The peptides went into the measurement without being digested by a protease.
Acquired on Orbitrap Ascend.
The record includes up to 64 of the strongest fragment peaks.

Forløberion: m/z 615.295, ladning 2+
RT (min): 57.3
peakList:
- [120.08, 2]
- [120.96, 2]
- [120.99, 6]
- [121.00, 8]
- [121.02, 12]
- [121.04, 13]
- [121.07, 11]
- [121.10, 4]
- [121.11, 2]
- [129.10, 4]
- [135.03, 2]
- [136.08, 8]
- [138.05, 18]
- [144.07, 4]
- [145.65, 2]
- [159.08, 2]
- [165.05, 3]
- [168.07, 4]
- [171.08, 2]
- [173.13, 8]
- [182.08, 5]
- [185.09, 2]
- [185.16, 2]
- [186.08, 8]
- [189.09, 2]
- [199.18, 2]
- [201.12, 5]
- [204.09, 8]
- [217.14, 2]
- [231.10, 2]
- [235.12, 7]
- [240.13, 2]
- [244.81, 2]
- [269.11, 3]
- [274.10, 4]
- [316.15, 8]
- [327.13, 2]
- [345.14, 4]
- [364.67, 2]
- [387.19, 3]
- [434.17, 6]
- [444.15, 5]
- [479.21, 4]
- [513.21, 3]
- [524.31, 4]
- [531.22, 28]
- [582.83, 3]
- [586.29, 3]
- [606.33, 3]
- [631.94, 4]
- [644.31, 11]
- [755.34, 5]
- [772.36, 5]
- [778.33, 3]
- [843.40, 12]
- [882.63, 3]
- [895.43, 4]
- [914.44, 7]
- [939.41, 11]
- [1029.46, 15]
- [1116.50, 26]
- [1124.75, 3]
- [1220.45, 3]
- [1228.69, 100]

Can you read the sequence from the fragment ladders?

In neutral form, the 2+ precursor at m/z 615.295 has a mass of 1228.575 Da.

The y ladder begins at 19.018 (water plus a proton) and is read from the C-terminus:
y1 182.08: +163.06 = Y
y3 434.17: +252.09 = perhaps D + H (order unknown)
y4 531.22: +97.05 = P
y5 644.31: +113.09 = L/I
y6 772.36: +128.05 = Q
y7 843.40: +71.04 = A
y8 914.44: +71.04 = A
y9 1029.46: +115.02 = D
y10 1116.50: +87.04 = S
Final y -> MH+: 113.08 = L/I

Reading the b ions from the N-terminus, with a proton (1.007) as the start:
b2 201.12: +200.11 = perhaps L/I + S, or T + V (order unknown)
b3 316.15: +115.03 = D
b4 387.19: +71.04 = A
b6 586.29: +199.10 = perhaps A + Q (order unknown)

From these steps alone: LSDAAQLP(252.09 Da)Y. L = Leu or Ile.

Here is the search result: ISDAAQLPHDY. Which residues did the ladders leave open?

HD accounts for the 252.09 gap (calc. 252.086).
Peptide mass: 1228.572 Da (calculated).

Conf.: 99%
Identified fragments:
y1 182.08
y3 434.17
y4 531.22
y5 644.31
y6 772.36
y7 843.40
y8 914.44
y9 1029.46
y10 1116.50
b2 201.12
b3 316.15
b4 387.19
b6 586.29
y4-H2O 513.21
y6-NH3 755.34
a2 173.13
int. SDA 274.10
int. SDAA 345.14
Imm-Y 136.08